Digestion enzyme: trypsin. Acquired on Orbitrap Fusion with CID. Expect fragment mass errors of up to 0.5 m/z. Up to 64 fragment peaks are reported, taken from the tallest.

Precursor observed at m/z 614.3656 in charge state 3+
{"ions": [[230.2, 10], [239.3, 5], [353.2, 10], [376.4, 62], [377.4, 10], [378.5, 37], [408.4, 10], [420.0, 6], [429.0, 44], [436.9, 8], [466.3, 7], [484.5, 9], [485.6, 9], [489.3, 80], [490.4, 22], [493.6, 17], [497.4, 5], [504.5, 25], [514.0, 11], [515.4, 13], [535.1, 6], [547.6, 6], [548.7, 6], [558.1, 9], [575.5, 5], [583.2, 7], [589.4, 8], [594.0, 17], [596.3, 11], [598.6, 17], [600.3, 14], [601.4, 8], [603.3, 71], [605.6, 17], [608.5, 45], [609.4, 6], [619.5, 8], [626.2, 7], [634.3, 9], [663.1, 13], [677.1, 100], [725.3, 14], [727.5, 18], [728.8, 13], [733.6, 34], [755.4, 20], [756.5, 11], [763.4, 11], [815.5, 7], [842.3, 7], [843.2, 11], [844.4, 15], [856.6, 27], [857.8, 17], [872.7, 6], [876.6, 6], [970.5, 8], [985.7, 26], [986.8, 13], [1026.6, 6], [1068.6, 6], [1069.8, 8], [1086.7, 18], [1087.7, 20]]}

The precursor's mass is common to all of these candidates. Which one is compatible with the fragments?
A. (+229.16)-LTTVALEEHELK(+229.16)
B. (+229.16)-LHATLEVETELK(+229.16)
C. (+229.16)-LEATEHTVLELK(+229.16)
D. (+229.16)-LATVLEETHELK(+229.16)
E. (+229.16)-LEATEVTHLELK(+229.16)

Best fit: D
In terms of matched b and y ions, the counts are 7 for A, 5 for B, 7 for C, 14 for D and 8 for E.

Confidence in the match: 0.99
Matched peaks: 376.4 -> y1+; 377.4 -> y1+ isotope; 378.5 -> y4++; 429.0 -> b6++; 484.5 -> b7-H2O++ or y6-H2O++; 489.3 -> y2+; 490.4 -> y2+ isotope; 493.6 -> y6++ or b7++; 497.4 -> b3-H2O+; 515.4 -> b3+; 535.1 -> b8-H2O++; 558.1 -> y7++; 596.3 -> b4-H2O+; 603.3 -> b9-H2O++; 608.5 -> precursor-H2O+++; 677.1 -> b10++; 727.5 -> b5+; 733.6 -> b11++; 755.4 -> y4+; 756.5 -> y4+ isotope; 856.6 -> y5+ or b6+; 985.7 -> b7+ or y6+; 1068.6 -> b8-H2O+; 1086.7 -> b8+